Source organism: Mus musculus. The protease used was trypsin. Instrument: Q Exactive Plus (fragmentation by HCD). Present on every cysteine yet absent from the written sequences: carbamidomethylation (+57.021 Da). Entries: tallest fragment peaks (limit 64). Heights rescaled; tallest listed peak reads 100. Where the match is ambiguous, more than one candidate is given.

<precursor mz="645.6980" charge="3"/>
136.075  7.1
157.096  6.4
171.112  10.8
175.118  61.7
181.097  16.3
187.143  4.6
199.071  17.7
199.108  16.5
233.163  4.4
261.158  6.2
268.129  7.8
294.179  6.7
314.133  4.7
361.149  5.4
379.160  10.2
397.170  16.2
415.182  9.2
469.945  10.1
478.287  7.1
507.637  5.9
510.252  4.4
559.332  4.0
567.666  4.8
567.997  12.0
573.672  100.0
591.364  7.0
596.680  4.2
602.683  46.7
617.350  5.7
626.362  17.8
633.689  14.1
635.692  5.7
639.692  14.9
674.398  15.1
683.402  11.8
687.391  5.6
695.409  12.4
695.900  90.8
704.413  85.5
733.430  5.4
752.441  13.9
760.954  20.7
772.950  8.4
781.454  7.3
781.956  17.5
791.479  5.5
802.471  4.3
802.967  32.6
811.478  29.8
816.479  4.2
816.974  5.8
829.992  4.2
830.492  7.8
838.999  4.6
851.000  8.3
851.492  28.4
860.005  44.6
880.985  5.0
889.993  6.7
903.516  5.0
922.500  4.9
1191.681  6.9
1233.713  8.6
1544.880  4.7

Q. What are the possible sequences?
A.
1) [+42.0106]-SSPTIPSRLYSLLFRR - 99%

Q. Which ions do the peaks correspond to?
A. {"y_1 +R": 175.118, "y_3 +FR": 478.287, "y_6 +SLL": 791.479, "y_11^2": 704.413, "y_12^2 +I": 760.954, "y_13^2 +T": 811.478, "y_14^2 +P": 860.005, "y_14^3": 573.672, "y_15^2 +S": 903.516, "y_15^3": 602.683, "b_3 +[+42.0106]-SSP": 314.133, "b_4 +T": 415.182, "b_15^2": 880.985, "y_11-H2O^2": 695.409, "y_11-NH3^2": 695.900, "y_12-NH3^2": 752.441, "y_13-H2O^2": 802.471, "y_13-NH3^2": 802.967, "y_14-H2O^2": 851.000, "y_14-NH3^2": 851.492, "b_2-H2O": 199.071, "b_4-H2O": 397.170, "b_5-H2O": 510.252, "parent-H2O^3": 639.692, "internal PT-CO": 171.112, "internal PT-H2O": 181.097, "internal PT": 199.108, "internal LF-CO": 233.163, "internal LF": 261.158, "imm Y": 136.075}